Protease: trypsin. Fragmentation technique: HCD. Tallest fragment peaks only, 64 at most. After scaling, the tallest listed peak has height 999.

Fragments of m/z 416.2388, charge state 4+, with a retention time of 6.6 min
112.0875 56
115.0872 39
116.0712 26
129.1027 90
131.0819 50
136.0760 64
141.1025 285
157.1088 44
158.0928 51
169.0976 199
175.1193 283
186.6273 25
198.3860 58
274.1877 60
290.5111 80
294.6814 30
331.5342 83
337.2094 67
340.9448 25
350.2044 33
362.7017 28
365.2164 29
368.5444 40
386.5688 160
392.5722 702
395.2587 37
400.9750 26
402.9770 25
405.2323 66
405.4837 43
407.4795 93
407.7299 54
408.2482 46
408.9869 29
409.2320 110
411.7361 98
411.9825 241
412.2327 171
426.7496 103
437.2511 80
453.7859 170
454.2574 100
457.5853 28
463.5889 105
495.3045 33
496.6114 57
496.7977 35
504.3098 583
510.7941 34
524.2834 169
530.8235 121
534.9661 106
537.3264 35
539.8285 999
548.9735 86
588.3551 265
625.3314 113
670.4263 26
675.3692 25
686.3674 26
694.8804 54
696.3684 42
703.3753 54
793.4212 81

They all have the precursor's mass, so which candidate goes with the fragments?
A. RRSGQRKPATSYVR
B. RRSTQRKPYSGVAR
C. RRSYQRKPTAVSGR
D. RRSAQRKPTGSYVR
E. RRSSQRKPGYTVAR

RRSGQRKPATSYVR, listed as A.

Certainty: secure
Assignments:
175.1193 y1
274.1877 y2
437.2511 y3
524.2834 y4
625.3314 y5
696.3684 y6
793.4212 y7
675.3692 y12^2
157.1088 b2^2
290.5111 b7^3
409.2320 b11^3
694.8804 b12^2
463.5889 b12^3
496.6114 b13^3
158.0928 y1-NH3
362.7017 b6-NH3^2
426.7496 b7-NH3^2
510.7941 b9-NH3^2
686.3674 b12-NH3^2
411.7361 prec-H2O^4
411.9825 prec-NH3^4
112.0875 imm(R-NH3)
136.0760 imm(Y)
412.2327 prec-NH3^4 M+1